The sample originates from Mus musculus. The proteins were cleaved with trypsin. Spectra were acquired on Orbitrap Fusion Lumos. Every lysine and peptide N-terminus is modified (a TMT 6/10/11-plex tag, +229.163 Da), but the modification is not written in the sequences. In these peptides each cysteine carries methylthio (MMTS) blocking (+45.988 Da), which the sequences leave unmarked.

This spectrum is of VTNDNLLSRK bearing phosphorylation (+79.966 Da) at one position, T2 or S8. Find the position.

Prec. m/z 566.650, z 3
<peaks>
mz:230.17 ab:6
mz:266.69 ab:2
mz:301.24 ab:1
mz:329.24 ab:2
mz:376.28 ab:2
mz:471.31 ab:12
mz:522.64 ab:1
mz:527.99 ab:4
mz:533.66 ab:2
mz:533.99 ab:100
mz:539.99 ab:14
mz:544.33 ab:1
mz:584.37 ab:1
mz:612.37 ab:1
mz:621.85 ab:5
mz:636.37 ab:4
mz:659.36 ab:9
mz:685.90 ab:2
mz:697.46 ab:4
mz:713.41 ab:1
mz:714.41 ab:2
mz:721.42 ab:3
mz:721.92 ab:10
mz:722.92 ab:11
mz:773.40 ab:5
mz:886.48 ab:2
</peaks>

The modified residue is S8: VTNDNLLS(+79.97)RK. Looking at b4 at 659.36, b5 at 773.40 and b6 at 886.48, the match is with S8, not with T2.

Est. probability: 0.99
Annotated peaks:
  376.28 y1
  266.69 y2(2+)
  329.24 b1
  544.33 b3
  659.36 b4
  773.40 b5
  886.48 b6
  471.31 y6-H3PO4(2+)
  636.37 y9-H3PO4(2+)
  301.24 a1
  533.99 p-H3PO4(3+)
  230.17 whole tag